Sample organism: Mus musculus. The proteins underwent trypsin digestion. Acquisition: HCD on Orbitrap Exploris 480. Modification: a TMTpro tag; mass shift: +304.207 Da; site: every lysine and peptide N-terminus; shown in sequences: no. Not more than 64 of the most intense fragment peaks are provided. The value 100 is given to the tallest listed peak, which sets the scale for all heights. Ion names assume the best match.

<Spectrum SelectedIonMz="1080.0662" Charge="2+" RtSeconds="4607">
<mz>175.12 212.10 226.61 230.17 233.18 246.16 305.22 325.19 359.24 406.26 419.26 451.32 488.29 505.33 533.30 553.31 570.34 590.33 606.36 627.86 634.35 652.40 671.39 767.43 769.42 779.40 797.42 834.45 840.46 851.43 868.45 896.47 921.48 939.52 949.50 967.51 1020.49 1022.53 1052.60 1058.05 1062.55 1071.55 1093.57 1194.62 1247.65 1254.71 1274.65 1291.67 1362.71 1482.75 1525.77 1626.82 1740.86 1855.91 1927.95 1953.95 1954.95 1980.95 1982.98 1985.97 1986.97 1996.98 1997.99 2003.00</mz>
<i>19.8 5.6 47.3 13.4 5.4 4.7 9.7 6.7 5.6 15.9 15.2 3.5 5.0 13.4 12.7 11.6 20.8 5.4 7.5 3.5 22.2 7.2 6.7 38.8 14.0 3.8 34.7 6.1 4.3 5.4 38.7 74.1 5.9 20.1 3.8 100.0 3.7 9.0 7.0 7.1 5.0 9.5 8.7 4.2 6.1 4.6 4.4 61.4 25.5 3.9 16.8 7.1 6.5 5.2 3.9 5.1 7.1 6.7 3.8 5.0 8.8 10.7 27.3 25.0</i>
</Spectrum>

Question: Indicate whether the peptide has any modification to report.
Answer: No, none to report.

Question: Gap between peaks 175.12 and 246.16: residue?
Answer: The interval measures 71.04 and matches alanine (A), residue mass 71.04.

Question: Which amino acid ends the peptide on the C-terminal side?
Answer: Arginine, i.e. R.

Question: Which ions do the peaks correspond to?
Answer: 175.12: y1 +R, 246.16: y2 +A, 359.24: y3 +L, 570.34: y5 +PN, 671.39: y6 +T, 834.45: y7 +Y, 921.48: y8 +S, 1022.53: y9 +T, 1093.57: y10 +A, 1194.62: y11 +T, 1291.67: y12 +P, 1362.71: y13 +A, 1525.77: y14 +Y, 1626.82: y15 +T, 1740.86: y16 +N, 419.26: b1 +N, 533.30: b2 +N, 634.35: b3 +T, 797.42: b4 +Y, 868.45: b5 +A, 553.31: y5-17, 1274.65: y12-17, 779.40: b4-18, 851.43: b5-17, 606.36: a3, 769.42: a4, 840.46: a5, 1071.55: precursor-17^2, 212.10: internal-PN, 325.19: internal-PNL, 305.22: intact tag

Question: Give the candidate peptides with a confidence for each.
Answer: NNTYAPTATSYTPNLAR (very strong)

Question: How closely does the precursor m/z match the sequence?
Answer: Against the calculated m/z of 1080.0562, the error is +9.2 ppm.

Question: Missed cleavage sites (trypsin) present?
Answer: Zero.

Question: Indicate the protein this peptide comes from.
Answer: Gamma-aminobutyric acid receptor subunit alpha-1 (Gabra1, P62812), residues 364 to 380.